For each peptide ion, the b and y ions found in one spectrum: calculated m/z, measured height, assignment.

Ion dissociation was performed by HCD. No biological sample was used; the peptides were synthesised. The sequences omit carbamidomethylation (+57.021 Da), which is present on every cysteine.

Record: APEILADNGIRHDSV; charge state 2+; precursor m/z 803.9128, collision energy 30
(169.097,25) "b2"
(298.140,86) "b3"
(411.224,61) "b4"
(457.204,15) "y4"
(524.308,29) "b5"
(542.263,8) "y10++"
(595.345,14) "b6"
(598.805,7) "y11++"
(613.305,21) "y5"
(644.344,6) "b12++"
(655.347,15) "y12++"
(701.857,29) "b13++"
(710.372,12) "b7"
(719.868,9) "y13++"
(726.389,7) "y6"
(745.373,16) "b14++"
(768.394,58) "y14++"
(783.411,23) "y7"
(897.454,54) "y8"
(1012.481,55) "y9"
(1083.518,100) "y10"
(1150.621,6) "b11"
(1196.602,84) "y11"
(1309.686,21) "y12"
(1438.729,11) "y13"

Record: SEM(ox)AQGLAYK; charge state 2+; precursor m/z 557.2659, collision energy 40
(147.113,100) "y1"
(217.082,60) "b2"
(310.176,63) "y2"
(364.117,27) "b3"
(381.213,54) "y3"
(494.297,9) "y4"
(551.319,53) "y5"
(679.377,21) "y6"
(750.414,47) "y7"
(897.450,10) "y8"

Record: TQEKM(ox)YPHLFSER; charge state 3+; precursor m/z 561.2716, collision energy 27
(175.119,32) "y1"
(230.114,64) "b2"
(359.156,13) "b3"
(391.194,9) "y3"
(394.706,12) "y6++"
(399.179,7) "b6++"
(443.233,17) "y7++"
(516.234,37) "b8++"
(524.764,8) "y8++"
(538.262,62) "y4"
(572.776,16) "b9++"
(598.282,25) "y9++"
(651.346,55) "y5"
(662.329,46) "y10++"
(726.851,100) "y11++"
(754.348,6) "b12++"
(788.405,15) "y6"
(797.350,7) "b6"
(885.458,27) "y7"
(1048.521,8) "y8"

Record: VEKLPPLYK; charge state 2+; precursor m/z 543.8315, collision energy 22
(147.113,7) "y1"
(229.118,22) "b2"
(310.176,6) "y2"
(357.213,17) "b3"
(423.260,1) "y3"
(429.776,77) "y7++"
(470.297,46) "b4"
(470.779,1) "b8++"
(494.297,22) "y8++"
(520.313,4) "y4"
(567.350,2) "b5"
(617.366,100) "y5"
(730.450,40) "y6"
(777.487,5) "b7"
(858.545,31) "y7"
(940.550,6) "b8"
(987.587,4) "y8"

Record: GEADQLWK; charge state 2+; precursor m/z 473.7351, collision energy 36
(147.113,39) "y1"
(187.071,100) "b2"
(258.108,5) "b3"
(333.192,92) "y2"
(373.135,3) "b4"
(446.276,24) "y3"
(501.194,1) "b5"
(574.335,18) "y4"
(614.278,10) "b6"
(689.362,26) "y5"
(760.399,50) "y6"